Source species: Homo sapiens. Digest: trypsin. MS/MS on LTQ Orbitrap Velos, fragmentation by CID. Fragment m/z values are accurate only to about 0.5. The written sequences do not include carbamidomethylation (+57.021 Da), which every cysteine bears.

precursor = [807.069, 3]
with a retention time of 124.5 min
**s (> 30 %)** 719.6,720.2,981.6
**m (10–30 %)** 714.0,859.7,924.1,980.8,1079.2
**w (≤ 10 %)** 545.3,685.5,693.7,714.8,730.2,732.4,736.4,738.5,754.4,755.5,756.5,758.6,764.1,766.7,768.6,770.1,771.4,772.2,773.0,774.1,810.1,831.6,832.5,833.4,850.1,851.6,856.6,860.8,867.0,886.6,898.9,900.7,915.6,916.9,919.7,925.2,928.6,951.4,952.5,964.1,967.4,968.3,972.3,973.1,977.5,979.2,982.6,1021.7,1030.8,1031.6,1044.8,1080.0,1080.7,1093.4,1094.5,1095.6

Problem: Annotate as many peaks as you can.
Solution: 720.2 -> y18 3+, 719.6 -> b12 2+, 1079.2 -> y18 2+, 980.8 -> y16 2+, 859.7 -> y14 2+, 924.1 -> y15 2+, 1030.8 -> y17 2+, 1095.6 -> y9

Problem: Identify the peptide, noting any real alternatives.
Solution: DFPVNEVFTQFLADNHHQVR[+6.0201]
How sure: 99%

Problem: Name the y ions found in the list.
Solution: y9, y14, y15, y16, y17 and y18.

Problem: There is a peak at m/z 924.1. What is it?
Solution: The ion y15 2+ gives the peak at m/z 924.1; it corresponds to the last 15 residues (EVFTQFLADNHHQVR), charge 2+.